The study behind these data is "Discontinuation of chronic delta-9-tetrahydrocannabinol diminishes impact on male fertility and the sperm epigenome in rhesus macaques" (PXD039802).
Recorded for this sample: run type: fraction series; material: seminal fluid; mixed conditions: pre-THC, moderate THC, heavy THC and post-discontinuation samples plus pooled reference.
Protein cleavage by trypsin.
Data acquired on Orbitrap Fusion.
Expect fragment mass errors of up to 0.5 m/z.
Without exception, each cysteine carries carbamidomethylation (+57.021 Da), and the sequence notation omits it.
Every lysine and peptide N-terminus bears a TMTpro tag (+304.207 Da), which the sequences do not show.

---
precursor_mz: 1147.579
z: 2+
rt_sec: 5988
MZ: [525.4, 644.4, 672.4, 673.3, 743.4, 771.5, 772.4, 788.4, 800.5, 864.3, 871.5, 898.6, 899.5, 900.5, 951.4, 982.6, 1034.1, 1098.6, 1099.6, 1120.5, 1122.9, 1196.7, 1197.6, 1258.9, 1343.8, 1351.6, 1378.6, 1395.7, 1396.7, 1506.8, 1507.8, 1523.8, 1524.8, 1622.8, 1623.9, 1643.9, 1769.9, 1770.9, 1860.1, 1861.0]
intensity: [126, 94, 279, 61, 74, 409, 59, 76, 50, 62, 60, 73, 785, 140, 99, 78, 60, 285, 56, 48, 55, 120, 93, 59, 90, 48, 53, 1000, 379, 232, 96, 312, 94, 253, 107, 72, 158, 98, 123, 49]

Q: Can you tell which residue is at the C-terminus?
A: Arginine, i.e. R.

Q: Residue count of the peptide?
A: 17 amino acid residues.

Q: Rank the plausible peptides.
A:
#1 GYFVQPTVFSNVTDEMR [99%]

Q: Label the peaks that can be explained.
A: b2 = 525.4, a3 = 644.4, b3 = 672.4, b3 iso1 = 673.3, a4 = 743.4, b4 = 771.5, b4 iso1 = 772.4, y7 = 864.3, a5 = 871.5, b5 = 899.5, b5 iso1 = 900.5, y8 = 951.4, y9 = 1098.6, y9 iso1 = 1099.6, b8 = 1196.7, y10 = 1197.6, b9 = 1343.8, y12-NH3 = 1378.6, y12 = 1395.7, y12 iso1 = 1396.7, y13-NH3 = 1506.8, y13-NH3 iso1 = 1507.8, y13 = 1523.8, y13 iso1 = 1524.8, y14 = 1622.8, y14 iso1 = 1623.9, b12 = 1643.9, y15 = 1769.9, y15 iso1 = 1770.9, b14 = 1860.1, b14 iso1 = 1861.0

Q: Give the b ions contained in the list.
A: b2, b3, b4, b5, b8, b9, b12 and b14.

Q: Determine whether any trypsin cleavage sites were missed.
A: No, none.

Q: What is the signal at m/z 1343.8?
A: The peak at m/z 1343.8 is assigned to b9, which represents the first 9 residues (GYFVQPTVF), charge 1+.

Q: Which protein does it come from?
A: aldehyde dehydrogenase (NAD(+)) (ALDH1A1, A0A5F7ZL92), residues 405 to 421 (other genes whose proteins hold it: 1).